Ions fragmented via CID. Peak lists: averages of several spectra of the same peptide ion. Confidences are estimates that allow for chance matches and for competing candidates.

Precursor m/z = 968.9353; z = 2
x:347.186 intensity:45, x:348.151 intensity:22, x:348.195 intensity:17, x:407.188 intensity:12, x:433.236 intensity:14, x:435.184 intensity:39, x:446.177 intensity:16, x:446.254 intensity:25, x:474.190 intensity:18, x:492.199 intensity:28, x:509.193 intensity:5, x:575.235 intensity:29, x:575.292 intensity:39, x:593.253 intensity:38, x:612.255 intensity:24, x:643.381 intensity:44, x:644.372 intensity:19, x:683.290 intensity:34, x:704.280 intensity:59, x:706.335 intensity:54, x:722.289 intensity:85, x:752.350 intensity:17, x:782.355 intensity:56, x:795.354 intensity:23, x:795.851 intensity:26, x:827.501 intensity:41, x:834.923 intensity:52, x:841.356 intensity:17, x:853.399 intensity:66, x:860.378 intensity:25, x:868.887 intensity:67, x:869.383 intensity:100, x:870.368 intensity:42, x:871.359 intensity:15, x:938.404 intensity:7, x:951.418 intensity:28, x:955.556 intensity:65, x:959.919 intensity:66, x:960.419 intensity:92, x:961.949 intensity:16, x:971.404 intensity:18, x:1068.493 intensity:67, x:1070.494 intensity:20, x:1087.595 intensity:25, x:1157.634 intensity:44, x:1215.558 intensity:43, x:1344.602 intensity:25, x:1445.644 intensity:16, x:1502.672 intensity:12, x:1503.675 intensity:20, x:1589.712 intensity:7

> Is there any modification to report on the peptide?
None to report.

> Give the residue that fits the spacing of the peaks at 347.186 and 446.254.
Gap of 99.068 observed, consistent with residue mass 99.068 for valine (V).

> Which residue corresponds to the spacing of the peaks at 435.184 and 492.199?
Measured gap 57.015 versus residue mass 57.021: a match to glycine (G).

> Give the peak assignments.
347.19	y3 +AEK
446.25	y4 +V
575.29	y5 +E
706.34	y6 +M
853.40	y7 +F
1068.49	y9 +TN
1215.56	y10 +F
1344.60	y11 +E
1445.64	y12 +T
1502.67	y13 +G
1589.71	y14 +S
795.35	y14++
868.89	y15++ +F
348.15	b3 +AEF
435.18	b4 +S
492.20	b5 +G
593.25	b6 +T
722.29	b7 +E
860.38	y15-NH3++
474.19	b5-H2O
575.24	b6-H2O
704.28	b7-H2O
407.19	a4
959.92	p-H2O++
960.42	p-NH3++
348.20	y3 iso1
795.85	y14++ iso1
869.38	y15++ iso1
1503.68	y13 iso1

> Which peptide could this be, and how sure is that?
{"AEFSGTEFTNFMEVAEK": "99%"}